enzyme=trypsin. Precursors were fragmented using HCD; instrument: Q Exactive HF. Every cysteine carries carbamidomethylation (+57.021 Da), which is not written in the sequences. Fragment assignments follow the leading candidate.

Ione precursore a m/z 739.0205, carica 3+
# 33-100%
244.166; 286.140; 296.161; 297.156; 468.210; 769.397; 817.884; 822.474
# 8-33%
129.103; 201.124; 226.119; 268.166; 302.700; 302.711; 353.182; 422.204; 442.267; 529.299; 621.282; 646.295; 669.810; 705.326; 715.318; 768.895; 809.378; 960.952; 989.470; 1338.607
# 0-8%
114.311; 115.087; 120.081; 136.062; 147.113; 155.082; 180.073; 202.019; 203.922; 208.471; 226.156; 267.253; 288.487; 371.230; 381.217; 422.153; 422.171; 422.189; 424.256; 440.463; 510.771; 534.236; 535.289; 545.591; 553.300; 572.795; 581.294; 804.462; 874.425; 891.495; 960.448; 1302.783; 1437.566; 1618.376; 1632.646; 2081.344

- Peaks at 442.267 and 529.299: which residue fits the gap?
  The residue matching the gap of 87.032 is serine (S), residue mass 87.032.

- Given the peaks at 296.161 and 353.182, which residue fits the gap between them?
  Taking the difference yields 57.021, in agreement with glycine (G), residue mass 57.021.

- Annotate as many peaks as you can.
  y1 +K	147.113
y2 +P	244.166
y4 +PT	442.267
y5 +S	529.299
y8 +PPV	822.474
y9 +S(ph)	989.470
y11++ +HD	621.282
y12 +P	1338.607
y12++	669.810
y13++ +A	705.326
y15++ +PQ	817.884
y16++ +I	874.425
y18++ +GD	960.448
b3 +(pyro)-QAL	296.161
b4 +G	353.182
b5 +D	468.210
b6 +I	581.294
y1-H2O	129.103
y2-H2O	226.156
y4-H2O	424.256
y8-H2O	804.462
y9-H3PO4	891.495
y15-H3PO4++	768.895
y15-NH3++	809.378
a2	155.082
a3	268.166
a6	553.300
internal PQ	226.119
internal LGD	286.140
internal PQA	297.156
internal PPVS	381.217
internal PQAPHD	646.295
y15-H3PO4++ iso1	769.397
y18++ iso1	960.952

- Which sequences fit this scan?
  (pyro)-QALGDIPQAPHDS(ph)PPVSPTPK
Conf.: 99%